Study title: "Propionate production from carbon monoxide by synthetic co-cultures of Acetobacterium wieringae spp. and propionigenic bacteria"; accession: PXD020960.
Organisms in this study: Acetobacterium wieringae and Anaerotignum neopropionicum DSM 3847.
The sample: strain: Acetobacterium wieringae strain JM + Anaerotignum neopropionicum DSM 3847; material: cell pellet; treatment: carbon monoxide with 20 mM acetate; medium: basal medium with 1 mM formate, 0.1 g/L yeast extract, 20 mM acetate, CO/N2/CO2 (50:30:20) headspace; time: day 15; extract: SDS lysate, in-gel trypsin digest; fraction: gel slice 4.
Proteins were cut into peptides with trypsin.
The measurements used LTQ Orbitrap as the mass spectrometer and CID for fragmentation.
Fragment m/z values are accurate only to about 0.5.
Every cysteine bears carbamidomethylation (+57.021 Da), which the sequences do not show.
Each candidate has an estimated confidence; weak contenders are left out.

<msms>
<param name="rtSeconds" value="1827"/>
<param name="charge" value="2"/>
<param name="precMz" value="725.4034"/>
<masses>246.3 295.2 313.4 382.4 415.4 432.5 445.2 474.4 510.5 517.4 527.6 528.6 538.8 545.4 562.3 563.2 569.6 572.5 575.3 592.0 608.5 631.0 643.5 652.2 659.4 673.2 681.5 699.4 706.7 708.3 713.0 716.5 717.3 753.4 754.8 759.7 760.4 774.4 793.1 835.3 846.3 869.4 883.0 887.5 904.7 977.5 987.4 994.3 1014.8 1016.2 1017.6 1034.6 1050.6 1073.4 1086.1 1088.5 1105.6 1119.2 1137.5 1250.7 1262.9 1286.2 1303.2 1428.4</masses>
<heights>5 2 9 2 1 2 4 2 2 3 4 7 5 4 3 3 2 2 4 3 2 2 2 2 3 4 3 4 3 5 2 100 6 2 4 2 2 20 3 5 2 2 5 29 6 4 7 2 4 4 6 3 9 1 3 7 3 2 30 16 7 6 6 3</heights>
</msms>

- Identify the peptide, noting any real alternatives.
  QAISYITQEAVVK
Est. probability: 0.99

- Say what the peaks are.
  y2 at 246.3; b3 at 313.4; b6-17 at 659.4; precursor-18^2 at 716.5; y7 at 774.4; y8-18 at 869.4; y8 at 887.5; b9-17 at 1017.6; b9 at 1034.6; y9 at 1050.6; b10-17 at 1088.5; b10 at 1105.6; y10 at 1137.5; y11 at 1250.7

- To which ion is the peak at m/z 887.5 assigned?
  Ion y8 is the peak at m/z 887.5: the last 8 residues (ITQEAVVK), charge 1+.

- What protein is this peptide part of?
  Large ribosomal subunit protein bL17 (rplQ, A0A1F2PMC4, Acetobacterium wieringae), residues 62 to 74.

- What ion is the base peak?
  Ion: precursor-18^2. m/z: 716.5. Corresponds to the whole peptide after loss of water.

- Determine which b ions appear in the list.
  b3, b9 and b10.